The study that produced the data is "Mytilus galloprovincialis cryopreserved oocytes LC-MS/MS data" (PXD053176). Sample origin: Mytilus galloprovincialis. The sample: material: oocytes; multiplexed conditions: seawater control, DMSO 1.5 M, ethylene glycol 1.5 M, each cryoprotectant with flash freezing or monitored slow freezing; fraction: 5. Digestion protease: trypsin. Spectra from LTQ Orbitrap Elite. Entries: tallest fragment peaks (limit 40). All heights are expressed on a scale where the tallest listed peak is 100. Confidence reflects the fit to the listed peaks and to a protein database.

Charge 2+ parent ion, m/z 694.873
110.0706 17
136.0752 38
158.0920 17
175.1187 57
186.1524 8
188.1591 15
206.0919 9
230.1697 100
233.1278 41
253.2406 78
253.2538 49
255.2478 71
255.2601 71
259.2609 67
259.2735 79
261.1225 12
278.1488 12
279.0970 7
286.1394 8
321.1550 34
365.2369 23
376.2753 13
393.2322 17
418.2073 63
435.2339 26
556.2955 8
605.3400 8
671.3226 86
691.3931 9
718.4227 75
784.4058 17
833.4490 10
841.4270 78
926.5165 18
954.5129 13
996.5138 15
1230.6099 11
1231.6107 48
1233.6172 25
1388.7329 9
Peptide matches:
1. (tmt)-YYDLGLPYR, almost certain, 99%
Chemical formula: C64[13C]4H98N13[15N]O17
Monoisotopic mass: 1387.7339 Da
Backbone bonds with an ion: 7 of 8
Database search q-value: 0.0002
Order taken from the database: P7-Y8
Assigned peaks: [(230.1697, "intact tag"), (671.3226, "b_3"), (841.4270, "b_5"), (718.4227, "y_6"), (418.2073, "y_3-NH3"), (175.1187, "y_1"), (233.1278, "int PY-CO"), (136.0752, "Imm-Y"), (321.1550, "y_2-NH3"), (435.2339, "y_3"), (365.2369, "a_1"), (926.5165, "a_6"), (158.0920, "y_1-NH3"), (784.4058, "b_4"), (393.2322, "b_1"), (996.5138, "y_8"), (954.5129, "b_6"), (261.1225, "int PY"), (833.4490, "y_7"), (1388.7329, "prec"), (286.1394, "int DLG"), (556.2955, "b_2"), (605.3400, "y_5"), (279.0970, "int YD")]